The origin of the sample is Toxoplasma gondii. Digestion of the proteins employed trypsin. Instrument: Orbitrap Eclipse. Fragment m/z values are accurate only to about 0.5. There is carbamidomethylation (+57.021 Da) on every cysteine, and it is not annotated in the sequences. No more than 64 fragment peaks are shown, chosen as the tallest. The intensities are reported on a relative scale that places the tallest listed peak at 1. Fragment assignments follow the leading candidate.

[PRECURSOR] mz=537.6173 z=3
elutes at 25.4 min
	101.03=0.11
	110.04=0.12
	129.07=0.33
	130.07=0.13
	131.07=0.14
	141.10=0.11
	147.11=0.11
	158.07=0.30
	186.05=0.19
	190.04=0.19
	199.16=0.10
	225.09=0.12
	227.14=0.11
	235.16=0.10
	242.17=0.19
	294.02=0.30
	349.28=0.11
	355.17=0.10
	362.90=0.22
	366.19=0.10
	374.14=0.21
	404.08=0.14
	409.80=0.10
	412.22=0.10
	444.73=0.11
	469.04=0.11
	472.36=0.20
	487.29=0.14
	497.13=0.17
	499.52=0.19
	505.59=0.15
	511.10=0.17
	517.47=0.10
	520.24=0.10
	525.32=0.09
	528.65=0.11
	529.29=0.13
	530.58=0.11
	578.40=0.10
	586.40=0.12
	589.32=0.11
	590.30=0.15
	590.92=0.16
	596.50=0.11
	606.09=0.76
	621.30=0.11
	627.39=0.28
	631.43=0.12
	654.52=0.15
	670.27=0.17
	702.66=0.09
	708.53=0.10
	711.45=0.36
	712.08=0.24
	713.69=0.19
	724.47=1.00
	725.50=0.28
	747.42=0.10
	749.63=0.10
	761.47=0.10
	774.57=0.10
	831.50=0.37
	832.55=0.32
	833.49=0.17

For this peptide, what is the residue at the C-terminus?
Lysine, K.

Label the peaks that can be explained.
| m/z | ion |
|---|---|
| 147.11 | y1 |
| 294.02 | y2 |
| 724.47 | y6 |
| 606.09 | y10++ |
| 713.69 | y12++ |
| 186.05 | b2 |
| 129.07 | y1-H2O |
| 158.07 | a2 |
| 627.39 | y5 or b6 |
| 110.04 | immonium H |
| 725.50 | y6 isotope |

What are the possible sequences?
1. NASKPEM[Oxidation]LPPHVFK (confidence 0.99)

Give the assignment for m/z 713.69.
The peak at m/z 713.69 comes from y12++, that is, the last 12 residues (SKPEMLPPHVFK), charge 2+.